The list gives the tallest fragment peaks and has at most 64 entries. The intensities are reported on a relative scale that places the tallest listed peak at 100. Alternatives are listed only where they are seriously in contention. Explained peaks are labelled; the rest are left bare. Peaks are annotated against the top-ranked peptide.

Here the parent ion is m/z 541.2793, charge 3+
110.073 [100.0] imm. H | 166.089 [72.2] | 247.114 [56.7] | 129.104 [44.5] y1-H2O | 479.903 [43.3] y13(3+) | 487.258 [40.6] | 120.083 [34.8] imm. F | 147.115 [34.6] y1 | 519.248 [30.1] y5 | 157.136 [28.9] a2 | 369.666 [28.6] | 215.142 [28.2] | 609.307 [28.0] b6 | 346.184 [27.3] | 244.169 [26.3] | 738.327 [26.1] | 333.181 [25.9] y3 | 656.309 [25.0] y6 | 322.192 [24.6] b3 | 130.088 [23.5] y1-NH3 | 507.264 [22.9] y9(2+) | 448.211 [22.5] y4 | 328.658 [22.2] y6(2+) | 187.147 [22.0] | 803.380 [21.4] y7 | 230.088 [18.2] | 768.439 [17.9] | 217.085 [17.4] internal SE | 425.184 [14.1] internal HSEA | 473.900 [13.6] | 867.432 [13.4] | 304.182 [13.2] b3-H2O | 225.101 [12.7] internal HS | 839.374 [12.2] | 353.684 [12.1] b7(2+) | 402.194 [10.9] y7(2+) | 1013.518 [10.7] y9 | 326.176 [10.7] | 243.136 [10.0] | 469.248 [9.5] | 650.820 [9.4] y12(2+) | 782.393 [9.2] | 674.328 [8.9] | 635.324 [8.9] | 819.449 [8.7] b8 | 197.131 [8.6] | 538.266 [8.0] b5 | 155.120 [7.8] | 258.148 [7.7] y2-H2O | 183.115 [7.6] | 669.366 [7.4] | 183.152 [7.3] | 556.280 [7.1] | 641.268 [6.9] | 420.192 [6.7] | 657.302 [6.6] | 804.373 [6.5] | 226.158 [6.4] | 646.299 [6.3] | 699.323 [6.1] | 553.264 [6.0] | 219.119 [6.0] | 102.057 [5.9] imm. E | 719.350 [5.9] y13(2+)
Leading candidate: AIHSEAPIFHAN[+0.9840]GEK 99%
Modifications: deamidation on N12
Elemental formula: C72H108N20O23
Calculated mass: 1620.7896 Da
Bonds covered: 11 of 14
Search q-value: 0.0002
Source protein: PTS fructose transporter subunit IIC (CKN69_07615, A0A7Z8CYA2)
Protein positions: 269-283
Organism: Carnobacterium divergens
Precursor neutral mass: 1620.816 Da
Residues the ladder does not order: A1-I2, S4-E5, G13-E14

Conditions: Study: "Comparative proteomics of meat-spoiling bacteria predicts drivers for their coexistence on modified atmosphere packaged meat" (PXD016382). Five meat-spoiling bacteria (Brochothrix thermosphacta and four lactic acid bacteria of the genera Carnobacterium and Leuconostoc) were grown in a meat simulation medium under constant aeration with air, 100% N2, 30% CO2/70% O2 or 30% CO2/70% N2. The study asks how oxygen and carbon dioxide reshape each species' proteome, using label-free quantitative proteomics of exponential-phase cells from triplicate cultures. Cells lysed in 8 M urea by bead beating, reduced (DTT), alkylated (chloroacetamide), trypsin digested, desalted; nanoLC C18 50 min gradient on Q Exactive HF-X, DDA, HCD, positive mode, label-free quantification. Recorded for this sample: material: bacterial cells; medium: meat simulation medium; time: exponential growth phase. Protease: trypsin. MS instrument: Q Exactive HF-X | fragmentation: HCD.